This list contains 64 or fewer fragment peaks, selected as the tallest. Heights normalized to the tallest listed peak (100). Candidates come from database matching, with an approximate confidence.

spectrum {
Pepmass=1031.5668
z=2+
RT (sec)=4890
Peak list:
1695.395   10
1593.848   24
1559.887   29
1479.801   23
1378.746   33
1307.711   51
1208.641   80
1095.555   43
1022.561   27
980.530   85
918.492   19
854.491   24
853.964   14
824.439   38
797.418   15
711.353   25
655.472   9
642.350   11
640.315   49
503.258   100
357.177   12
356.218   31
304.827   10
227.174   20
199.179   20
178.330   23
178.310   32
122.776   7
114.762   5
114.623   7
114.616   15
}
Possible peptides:
- IIELNTAVLDGVLAHPSSGR 99%
Elemental formula: C90H152N26O29; Precursor mass error: -1.4 ppm
Annotated peaks:
a2: 199.179
b2: 227.174
b3: 356.218
int ELN: 357.177
y5: 503.258
y6: 640.315
y7: 711.353
y16++: 797.418
y8: 824.439
y17++: 853.964
b8: 854.491
y18++: 918.492
y10: 980.530
p-H2O++: 1022.561
y11: 1095.555
y12: 1208.641
y13: 1307.711
y14: 1378.746
y15: 1479.801
b15: 1559.887
y16: 1593.848

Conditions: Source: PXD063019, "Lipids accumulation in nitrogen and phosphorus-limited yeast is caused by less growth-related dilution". The study covers Yarrowia lipolytica and Rhodotorula toruloides. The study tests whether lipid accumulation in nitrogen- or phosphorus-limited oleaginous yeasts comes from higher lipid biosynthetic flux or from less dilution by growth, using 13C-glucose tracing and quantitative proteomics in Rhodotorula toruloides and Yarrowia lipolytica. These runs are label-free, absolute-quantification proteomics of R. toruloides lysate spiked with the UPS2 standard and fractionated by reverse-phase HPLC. Proteins were subjected to digestion with trypsin. Fragmentation was carried out by HCD.